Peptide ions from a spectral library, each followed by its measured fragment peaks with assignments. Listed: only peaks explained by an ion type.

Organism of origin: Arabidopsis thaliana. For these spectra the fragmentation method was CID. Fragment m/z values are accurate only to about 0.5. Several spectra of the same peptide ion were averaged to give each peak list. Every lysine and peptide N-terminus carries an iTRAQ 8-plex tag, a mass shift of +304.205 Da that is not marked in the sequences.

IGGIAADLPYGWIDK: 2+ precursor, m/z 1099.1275
BEGIN PEAKS
> Mz 418.38 Int 16 (b1)
> Mz 451.42 Int 26 (y1)
> Mz 532.20 Int 6 (b3)
> Mz 617.67 Int 6 (a4)
> Mz 645.40 Int 15 (b4)
> Mz 646.43 Int 6 (b4 iso1)
> Mz 679.62 Int 8 (y3)
> Mz 716.46 Int 15 (b5)
> Mz 787.53 Int 17 (b6)
> Mz 902.59 Int 100 (b7)
> Mz 903.66 Int 28 (b7 iso1)
> Mz 922.61 Int 5 (y5)
> Mz 1015.75 Int 57 (b8)
> Mz 1016.74 Int 17 (b8 iso1)
> Mz 1182.78 Int 42 (y7)
> Mz 1183.77 Int 20 (y7 iso1)
> Mz 1275.59 Int 12 (b10)
> Mz 1277.68 Int 8 (y8-H2O)
> Mz 1295.67 Int 69 (y8)
> Mz 1296.81 Int 37 (y8 iso1)
> Mz 1333.03 Int 9 (b11)
> Mz 1410.81 Int 17 (y9)
> Mz 1481.82 Int 16 (y10)
> Mz 1482.82 Int 6 (y10 iso1)
> Mz 1552.86 Int 15 (y11)
> Mz 1553.91 Int 15 (y11 iso1)
> Mz 1632.09 Int 17 (b13)
> Mz 1747.05 Int 61 (b14)
> Mz 1748.07 Int 18 (b14 iso1)
> Mz 1780.16 Int 18 (y14)
> Mz 1781.01 Int 13 (y14 iso1)
END PEAKS
Match probability: 0.99

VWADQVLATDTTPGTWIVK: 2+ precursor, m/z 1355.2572
BEGIN PEAKS
> Mz 451.48 Int 19 (y1)
> Mz 550.47 Int 13 (y2)
> Mz 663.38 Int 10 (y3)
> Mz 776.50 Int 35 (b4)
> Mz 777.53 Int 19 (b4 iso1)
> Mz 849.47 Int 15 (y4)
> Mz 904.62 Int 20 (b5)
> Mz 1003.67 Int 41 (b6)
> Mz 1004.60 Int 26 (b6 iso1)
> Mz 1104.73 Int 100 (y7)
> Mz 1105.71 Int 53 (y7 iso1)
> Mz 1116.61 Int 46 (b7)
> Mz 1117.56 Int 16 (b7 iso1)
> Mz 1187.64 Int 57 (b8)
> Mz 1188.72 Int 23 (b8 iso1)
> Mz 1205.77 Int 16 (y8)
> Mz 1206.60 Int 10 (y8 iso1)
> Mz 1270.57 Int 19 (b9-H2O)
> Mz 1288.73 Int 19 (b9)
> Mz 1289.61 Int 13 (b9 iso1)
> Mz 1306.67 Int 52 (y9)
> Mz 1307.77 Int 32 (y9 iso1)
> Mz 1403.74 Int 49 (b10)
> Mz 1404.85 Int 29 (b10 iso1)
> Mz 1421.88 Int 17 (y10)
> Mz 1422.80 Int 14 (y10 iso1)
> Mz 1522.77 Int 31 (y11)
> Mz 1523.73 Int 29 (y11 iso1)
> Mz 1587.84 Int 26 (b12-H2O)
> Mz 1588.95 Int 17 (b12-H2O iso1)
> Mz 1593.95 Int 21 (y12)
> Mz 1594.94 Int 14 (y12 iso1)
> Mz 1605.71 Int 34 (b12)
> Mz 1606.87 Int 18 (b12 iso1)
> Mz 1706.92 Int 27 (y13)
> Mz 1708.09 Int 32 (y13 iso1)
> Mz 1805.98 Int 9 (y14)
> Mz 1917.07 Int 19 (y15-NH3)
> Mz 1918.09 Int 21 (y15-NH3 iso1)
> Mz 1934.06 Int 9 (y15)
> Mz 1935.07 Int 9 (y15 iso1)
END PEAKS
Match probability: 0.99

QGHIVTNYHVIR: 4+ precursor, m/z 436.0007
BEGIN PEAKS
> Mz 288.24 Int 43 (y2)
> Mz 387.32 Int 84 (y3)
> Mz 388.36 Int 26 (y3 iso1)
> Mz 490.43 Int 40 (b2)
> Mz 524.50 Int 47 (y4)
> Mz 527.98 Int 100 (b7 2+)
> Mz 557.89 Int 25 (y9 2+)
> Mz 609.58 Int 49 (b8 2+)
> Mz 627.46 Int 37 (b3)
END PEAKS
Match probability: 0.99

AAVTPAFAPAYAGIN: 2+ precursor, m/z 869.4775
BEGIN PEAKS
> Mz 537.29 Int 17 (y5)
> Mz 546.33 Int 33 (b3)
> Mz 705.36 Int 100 (y7)
> Mz 706.33 Int 22 (y7 iso1)
> Mz 776.38 Int 44 (y8)
> Mz 777.51 Int 12 (y8 iso1)
> Mz 1091.52 Int 39 (y11)
> Mz 1192.55 Int 26 (y12)
> Mz 1201.67 Int 33 (b10)
> Mz 1202.62 Int 9 (b10 iso1)
> Mz 1435.81 Int 28 (b12)
END PEAKS
Match probability: 0.99